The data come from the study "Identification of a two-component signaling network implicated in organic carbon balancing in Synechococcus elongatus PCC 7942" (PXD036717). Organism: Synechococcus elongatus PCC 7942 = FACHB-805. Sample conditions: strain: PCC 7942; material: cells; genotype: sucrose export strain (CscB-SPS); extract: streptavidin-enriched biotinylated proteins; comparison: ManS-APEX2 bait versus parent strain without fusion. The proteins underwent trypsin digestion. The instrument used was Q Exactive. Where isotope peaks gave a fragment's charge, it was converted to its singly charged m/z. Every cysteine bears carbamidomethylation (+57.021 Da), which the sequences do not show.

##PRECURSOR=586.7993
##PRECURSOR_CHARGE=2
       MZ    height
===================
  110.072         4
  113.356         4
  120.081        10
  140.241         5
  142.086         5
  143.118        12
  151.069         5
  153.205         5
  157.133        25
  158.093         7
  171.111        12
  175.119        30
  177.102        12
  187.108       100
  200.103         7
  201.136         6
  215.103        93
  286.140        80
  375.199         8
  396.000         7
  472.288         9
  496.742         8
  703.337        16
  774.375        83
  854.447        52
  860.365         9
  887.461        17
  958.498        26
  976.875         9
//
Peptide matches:
1. DVAIAQAEAER: near certain, 99%
Precursor error: +0.6 ppm; Explained intensity: 74%; Cleavages seen: 6 of 10; Protein match: Band 7 protein (SEA0027, Q54704); Order not shown by the fragments: D1-V2, Q6-E8, A9-E10
Fragment annotation: a2 187.108 | b2 215.103 | y7 774.375 | b3 286.140 | y1 175.119 | y9 958.498 | y8 887.461 | y6 703.337 | VA-CO internal 143.118 | VA internal 171.111 | y3 375.199 | AQ internal 200.103 | y1-NH3 158.093